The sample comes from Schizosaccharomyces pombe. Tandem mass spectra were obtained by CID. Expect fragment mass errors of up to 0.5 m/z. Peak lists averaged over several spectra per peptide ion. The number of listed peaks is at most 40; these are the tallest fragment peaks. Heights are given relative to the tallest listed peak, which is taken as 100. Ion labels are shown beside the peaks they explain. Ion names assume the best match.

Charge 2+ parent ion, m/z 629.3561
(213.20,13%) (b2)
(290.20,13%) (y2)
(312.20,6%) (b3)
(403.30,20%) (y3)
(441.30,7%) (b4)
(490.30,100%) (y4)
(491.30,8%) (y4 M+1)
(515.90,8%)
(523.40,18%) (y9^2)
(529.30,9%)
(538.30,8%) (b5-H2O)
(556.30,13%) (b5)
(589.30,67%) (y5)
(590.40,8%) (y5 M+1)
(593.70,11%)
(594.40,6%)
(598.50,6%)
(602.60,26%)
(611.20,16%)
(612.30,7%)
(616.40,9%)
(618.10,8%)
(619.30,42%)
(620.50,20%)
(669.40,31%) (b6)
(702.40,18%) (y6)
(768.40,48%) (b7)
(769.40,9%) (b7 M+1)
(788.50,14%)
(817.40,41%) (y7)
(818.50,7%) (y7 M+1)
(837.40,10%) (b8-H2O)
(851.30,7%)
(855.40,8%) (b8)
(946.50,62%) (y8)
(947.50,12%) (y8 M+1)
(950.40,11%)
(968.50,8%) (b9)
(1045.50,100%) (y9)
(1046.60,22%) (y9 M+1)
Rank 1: VLVEDIVSLDR (confidence 99%)
Formula: C55H96N14O19 | Calculated mass: 1256.6976 Da | Source protein: Probable clathrin heavy chain (chc1, Q10161) | Residues: 1080-1090 | Residues the ladder does not order: V1-L2, D10-R11